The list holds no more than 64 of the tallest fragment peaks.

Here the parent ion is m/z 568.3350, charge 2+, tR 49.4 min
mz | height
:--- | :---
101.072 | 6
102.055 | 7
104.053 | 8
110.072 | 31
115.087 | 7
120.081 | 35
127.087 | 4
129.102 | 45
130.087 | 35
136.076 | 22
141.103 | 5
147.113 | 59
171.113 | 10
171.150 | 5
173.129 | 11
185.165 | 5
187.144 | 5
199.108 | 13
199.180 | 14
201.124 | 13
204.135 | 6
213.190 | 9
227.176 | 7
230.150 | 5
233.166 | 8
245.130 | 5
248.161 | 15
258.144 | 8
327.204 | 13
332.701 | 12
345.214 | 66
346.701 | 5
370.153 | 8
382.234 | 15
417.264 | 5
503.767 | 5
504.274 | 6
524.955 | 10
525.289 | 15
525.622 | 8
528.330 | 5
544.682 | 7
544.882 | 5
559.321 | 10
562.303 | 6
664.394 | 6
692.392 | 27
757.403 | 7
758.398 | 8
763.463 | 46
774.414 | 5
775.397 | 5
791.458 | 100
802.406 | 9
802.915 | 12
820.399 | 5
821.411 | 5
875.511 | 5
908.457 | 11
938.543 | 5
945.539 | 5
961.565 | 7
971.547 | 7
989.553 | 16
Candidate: FIRQFVPTK, very strong, 99%
Mods: none
Molecular formula: C55H86N14O12
Precursor mass error: +0.4 ppm
Intensity explained: 60%
Bond coverage: 6 of 8
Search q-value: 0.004
Protein: Thioredoxin reductase 1, cytoplasmic (Txnrd1, Q9JMH6)
Location: 361-369
Organism: Mus musculus
Neutral mass: 1134.655 Da
Residues whose order the peaks leave open: F1-I2, Q4-F5
Fragment assignments:
mz,ion
101.072,Q immonium
120.081,F immonium
129.102,y1-H2O
130.087,y1-NH3
147.113,y1
171.113,internal PT-CO
199.108,internal PT
230.150,y2-H2O
233.166,a2
248.161,y2
327.204,y3-H2O
345.214,y3
346.701,b5++
417.264,b3
664.394,a5
692.392,b5
763.463,a6
791.458,b6
875.511,y7
961.565,a8
971.547,b8-H2O
989.553,b8

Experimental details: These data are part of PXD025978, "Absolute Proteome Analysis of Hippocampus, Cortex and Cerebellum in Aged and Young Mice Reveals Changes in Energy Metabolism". Organism(s): Mus musculus. Experimental condition: strain: C57BL/10J; extract: SDS lysate, MED FASP LysC and trypsin digest. The enzyme used for digestion was trypsin. MS/MS on Q Exactive HF, fragmentation by HCD.